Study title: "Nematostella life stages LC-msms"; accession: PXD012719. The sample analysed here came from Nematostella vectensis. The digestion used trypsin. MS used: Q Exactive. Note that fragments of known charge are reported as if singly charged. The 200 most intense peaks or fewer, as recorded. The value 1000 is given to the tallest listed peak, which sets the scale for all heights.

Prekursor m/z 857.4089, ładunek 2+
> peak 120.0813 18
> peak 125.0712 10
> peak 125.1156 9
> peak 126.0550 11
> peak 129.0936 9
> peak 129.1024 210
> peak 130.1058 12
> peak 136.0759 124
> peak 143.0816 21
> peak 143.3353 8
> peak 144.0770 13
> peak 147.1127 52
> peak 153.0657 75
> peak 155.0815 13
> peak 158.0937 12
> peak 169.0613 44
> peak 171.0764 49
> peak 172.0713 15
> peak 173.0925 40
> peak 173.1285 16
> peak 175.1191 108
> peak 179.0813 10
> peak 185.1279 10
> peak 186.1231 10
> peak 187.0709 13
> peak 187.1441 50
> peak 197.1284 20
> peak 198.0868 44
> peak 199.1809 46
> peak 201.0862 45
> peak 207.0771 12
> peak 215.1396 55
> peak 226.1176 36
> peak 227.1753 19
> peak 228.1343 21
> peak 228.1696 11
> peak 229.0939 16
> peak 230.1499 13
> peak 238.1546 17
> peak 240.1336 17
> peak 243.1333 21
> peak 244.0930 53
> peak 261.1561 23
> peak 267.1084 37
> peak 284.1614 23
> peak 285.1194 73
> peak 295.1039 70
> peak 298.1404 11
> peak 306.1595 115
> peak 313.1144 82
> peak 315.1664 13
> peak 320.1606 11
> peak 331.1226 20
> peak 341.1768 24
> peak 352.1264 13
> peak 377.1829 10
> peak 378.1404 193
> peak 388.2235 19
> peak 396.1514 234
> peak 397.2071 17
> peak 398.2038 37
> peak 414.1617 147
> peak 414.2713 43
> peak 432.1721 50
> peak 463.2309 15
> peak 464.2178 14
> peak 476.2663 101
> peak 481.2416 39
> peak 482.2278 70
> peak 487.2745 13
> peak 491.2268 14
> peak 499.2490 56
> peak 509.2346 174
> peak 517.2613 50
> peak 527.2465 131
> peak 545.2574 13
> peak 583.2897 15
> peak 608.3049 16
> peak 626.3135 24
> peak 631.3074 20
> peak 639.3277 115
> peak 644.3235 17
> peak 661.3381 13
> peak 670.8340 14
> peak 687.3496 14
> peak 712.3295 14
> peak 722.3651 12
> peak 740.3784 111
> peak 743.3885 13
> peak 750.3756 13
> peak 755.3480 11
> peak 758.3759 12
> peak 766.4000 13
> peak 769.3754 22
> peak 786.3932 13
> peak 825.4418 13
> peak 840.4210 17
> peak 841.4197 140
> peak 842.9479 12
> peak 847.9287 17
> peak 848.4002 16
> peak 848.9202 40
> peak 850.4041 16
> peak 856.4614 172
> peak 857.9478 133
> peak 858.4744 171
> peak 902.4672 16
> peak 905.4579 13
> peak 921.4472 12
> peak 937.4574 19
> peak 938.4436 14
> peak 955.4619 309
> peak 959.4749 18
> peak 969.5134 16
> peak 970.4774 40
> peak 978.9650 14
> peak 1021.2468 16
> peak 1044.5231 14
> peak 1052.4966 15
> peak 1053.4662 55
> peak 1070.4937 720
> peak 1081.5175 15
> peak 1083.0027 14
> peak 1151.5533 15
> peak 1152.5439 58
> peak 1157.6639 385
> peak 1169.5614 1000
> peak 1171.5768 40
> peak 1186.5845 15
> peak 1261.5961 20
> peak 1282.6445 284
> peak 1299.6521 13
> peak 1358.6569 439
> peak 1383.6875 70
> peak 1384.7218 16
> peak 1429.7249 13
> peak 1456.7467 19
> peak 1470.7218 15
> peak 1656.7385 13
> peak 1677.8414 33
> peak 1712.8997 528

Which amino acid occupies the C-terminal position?
Arginine, i.e. R.

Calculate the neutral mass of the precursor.
A neutral mass of 1712.803 Da follows from (m/z − 1.00728) × 2.

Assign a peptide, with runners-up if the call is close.
EGGSTIVDNTTYGIMR (99%)

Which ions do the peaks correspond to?
136.0759 is Y immonium, 158.0937 is y1-NH3, 169.0613 is b2-H2O, 175.1191 is y1, 187.0709 is b2, 187.1441 is int TI-CO, 197.1284 is int TI-H2O, 215.1396 is int TI, 244.0930 is b3, 306.1595 is y2, 313.1144 is b4-H2O, 331.1226 is b4, 414.1617 is b5-H2O, 432.1721 is b5, 476.2663 is y4, 517.2613 is a6, 527.2465 is b6-H2O, 545.2574 is b6, 626.3135 is b7-H2O, 639.3277 is y5, 644.3235 is b7, 722.3651 is y6-H2O, 740.3784 is y6, 841.4197 is y7, 848.4002 is parent-H2O^2, 937.4574 is y8-H2O, 938.4436 is y8-NH3, 955.4619 is y8, 1053.4662 is y9-NH3, 1070.4937 is y9, 1151.5533 is y10-H2O, 1152.5439 is y10-NH3, 1169.5614 is y10, 1282.6445 is y11, 1383.6875 is y12, 1470.7218 is y13

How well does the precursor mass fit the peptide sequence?
-0.4 ppm, based on a calculated m/z of 857.4093.

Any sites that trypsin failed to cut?
No missed sites.